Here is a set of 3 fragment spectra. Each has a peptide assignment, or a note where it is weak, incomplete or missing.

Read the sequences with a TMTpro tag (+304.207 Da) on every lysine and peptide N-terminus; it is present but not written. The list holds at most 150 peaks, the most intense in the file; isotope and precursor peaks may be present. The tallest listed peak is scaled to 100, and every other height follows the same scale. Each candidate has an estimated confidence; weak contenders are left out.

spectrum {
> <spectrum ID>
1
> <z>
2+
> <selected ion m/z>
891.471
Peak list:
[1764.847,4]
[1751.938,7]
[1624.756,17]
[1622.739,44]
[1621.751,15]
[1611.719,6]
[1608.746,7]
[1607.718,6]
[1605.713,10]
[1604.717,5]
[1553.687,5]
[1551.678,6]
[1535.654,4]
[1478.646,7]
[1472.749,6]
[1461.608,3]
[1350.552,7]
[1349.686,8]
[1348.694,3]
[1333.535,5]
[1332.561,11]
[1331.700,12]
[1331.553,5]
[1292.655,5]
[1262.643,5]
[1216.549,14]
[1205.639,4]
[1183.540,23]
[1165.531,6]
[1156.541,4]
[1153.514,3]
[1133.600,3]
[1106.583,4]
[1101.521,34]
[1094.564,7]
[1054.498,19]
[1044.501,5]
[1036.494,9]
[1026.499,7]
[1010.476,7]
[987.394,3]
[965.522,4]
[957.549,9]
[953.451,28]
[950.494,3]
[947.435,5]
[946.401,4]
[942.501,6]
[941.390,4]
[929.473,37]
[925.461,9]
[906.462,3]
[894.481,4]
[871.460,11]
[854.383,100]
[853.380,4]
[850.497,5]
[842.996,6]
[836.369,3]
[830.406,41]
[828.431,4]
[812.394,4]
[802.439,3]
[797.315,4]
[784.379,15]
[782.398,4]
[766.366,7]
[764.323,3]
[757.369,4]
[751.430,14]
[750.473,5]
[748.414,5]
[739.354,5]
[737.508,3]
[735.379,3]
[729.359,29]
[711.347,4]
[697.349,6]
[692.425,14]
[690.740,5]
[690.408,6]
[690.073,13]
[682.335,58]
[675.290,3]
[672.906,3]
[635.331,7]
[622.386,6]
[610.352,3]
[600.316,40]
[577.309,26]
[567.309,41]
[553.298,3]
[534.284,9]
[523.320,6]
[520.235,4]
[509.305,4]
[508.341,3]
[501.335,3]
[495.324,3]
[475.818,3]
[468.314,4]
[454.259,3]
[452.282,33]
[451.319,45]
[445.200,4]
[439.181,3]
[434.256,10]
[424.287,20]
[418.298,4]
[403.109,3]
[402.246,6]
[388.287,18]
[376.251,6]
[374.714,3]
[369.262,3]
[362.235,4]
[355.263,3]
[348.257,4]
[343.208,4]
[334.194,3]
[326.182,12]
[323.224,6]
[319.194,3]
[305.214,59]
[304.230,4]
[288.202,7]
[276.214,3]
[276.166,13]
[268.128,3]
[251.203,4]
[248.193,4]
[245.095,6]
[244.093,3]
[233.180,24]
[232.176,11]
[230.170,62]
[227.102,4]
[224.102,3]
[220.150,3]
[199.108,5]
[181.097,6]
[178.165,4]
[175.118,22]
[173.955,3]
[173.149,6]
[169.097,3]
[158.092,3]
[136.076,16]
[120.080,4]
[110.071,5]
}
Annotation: -
Sequence: unassigned
Neutral mass: 1780.927 Da

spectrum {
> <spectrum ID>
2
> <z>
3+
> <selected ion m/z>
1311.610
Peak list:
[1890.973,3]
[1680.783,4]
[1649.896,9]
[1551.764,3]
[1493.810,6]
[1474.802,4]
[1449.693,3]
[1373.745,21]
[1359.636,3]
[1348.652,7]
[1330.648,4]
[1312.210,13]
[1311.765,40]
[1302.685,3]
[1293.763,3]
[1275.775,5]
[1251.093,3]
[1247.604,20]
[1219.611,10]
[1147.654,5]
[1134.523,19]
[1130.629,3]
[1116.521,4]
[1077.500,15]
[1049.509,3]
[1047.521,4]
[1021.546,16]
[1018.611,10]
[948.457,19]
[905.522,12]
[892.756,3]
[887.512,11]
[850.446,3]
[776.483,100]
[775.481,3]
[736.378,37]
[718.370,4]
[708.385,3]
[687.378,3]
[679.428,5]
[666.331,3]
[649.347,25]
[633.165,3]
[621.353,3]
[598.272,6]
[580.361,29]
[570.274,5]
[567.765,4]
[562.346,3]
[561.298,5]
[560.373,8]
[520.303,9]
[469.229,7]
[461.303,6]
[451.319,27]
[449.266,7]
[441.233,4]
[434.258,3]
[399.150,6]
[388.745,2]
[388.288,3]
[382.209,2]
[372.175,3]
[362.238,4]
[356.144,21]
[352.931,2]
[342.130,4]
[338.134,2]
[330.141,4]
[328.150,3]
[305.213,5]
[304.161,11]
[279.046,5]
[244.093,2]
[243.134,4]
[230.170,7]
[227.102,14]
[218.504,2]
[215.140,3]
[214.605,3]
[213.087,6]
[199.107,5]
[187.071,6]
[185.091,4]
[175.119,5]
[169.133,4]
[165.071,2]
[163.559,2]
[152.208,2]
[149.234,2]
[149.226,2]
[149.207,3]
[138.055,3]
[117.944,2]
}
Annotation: -
Sequence: unknown
Neutral mass: 3931.808 Da

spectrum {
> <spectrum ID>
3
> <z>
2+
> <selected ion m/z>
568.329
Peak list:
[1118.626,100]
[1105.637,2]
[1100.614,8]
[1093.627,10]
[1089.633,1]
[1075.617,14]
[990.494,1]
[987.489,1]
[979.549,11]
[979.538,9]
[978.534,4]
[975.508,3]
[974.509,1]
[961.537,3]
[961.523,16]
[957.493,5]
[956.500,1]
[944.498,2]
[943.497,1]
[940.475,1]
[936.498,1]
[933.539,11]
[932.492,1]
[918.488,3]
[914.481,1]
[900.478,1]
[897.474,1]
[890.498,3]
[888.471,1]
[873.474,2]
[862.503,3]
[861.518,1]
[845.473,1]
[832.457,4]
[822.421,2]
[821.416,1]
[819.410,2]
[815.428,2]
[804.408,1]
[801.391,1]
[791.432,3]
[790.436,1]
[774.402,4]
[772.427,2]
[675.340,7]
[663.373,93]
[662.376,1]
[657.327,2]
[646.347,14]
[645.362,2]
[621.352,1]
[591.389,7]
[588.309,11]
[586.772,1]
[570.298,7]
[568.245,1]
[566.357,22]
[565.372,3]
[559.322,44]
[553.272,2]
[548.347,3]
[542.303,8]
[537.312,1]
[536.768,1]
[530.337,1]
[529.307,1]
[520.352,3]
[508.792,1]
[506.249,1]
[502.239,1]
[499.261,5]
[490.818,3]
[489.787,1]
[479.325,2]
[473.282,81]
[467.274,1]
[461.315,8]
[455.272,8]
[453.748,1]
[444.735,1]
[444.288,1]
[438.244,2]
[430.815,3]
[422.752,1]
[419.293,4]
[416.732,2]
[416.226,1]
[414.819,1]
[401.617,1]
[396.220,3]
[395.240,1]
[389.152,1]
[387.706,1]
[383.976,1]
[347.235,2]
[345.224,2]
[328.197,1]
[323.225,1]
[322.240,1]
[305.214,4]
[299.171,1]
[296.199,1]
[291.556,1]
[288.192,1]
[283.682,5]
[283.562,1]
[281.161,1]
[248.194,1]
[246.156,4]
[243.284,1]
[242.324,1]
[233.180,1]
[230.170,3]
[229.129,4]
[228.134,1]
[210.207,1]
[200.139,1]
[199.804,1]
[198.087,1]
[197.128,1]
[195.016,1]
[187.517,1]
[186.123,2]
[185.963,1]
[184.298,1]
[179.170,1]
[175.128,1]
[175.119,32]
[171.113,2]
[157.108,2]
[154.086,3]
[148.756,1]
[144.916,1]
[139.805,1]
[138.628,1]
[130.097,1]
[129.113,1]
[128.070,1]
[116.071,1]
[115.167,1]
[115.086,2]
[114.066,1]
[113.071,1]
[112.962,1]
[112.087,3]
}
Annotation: -
Sequence: no reliable match
Neutral mass: 1134.643 Da

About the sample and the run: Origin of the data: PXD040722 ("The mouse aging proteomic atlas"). Sample organism: Mus musculus. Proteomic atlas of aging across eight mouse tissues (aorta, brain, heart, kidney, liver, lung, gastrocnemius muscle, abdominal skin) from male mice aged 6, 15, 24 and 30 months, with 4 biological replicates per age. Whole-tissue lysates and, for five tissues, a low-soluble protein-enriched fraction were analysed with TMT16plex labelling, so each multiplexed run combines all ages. The digest was prepared with trypsin. Measurements were performed with Orbitrap Fusion Lumos as the instrument.